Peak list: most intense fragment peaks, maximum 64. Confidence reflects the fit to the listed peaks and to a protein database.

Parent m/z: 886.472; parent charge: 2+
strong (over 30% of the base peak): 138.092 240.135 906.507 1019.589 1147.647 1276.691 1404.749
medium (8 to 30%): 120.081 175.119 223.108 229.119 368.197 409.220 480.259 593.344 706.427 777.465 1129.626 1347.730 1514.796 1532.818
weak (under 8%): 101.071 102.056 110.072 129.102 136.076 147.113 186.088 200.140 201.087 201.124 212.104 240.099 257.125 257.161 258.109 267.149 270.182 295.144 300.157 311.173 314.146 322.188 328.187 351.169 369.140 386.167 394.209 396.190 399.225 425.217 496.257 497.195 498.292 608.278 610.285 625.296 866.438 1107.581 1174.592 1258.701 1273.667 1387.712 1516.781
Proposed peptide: unidentified

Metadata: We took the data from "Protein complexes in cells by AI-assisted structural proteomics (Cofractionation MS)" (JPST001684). This sample is of Bacillus subtilis subsp. subtilis str. 168 origin. Conditions of this sample: strain: 168. Cleavage enzyme: trypsin. Recorded on Q Exactive.